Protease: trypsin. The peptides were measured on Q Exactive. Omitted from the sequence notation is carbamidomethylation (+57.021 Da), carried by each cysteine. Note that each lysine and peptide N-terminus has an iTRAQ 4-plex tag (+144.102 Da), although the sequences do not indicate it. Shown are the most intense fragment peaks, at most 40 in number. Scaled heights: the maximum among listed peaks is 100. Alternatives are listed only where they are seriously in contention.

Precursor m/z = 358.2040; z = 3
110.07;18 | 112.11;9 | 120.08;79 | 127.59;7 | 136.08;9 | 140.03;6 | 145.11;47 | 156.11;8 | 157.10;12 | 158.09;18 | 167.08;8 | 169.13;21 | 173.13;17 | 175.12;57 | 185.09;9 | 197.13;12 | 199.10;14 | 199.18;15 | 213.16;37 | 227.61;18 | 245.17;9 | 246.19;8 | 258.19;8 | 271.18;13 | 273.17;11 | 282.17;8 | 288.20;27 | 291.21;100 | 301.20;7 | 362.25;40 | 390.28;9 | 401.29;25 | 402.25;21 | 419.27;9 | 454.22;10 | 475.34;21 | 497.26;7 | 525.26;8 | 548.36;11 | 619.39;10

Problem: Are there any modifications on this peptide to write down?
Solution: No.

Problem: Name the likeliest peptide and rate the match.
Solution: HDGAFLIR [99%]

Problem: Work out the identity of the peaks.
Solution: y1 at 175.12, y2 at 288.20, y3 at 401.29, y4 at 548.36, y5 at 619.39, b1 at 282.17, b2++ at 199.10, b3 at 454.22, b3++ at 227.61, b4 at 525.26, y1-NH3 at 158.09, y2-NH3 at 271.18, a4 at 497.26, H immonium at 110.07, F immonium at 120.08, whole tag at 145.11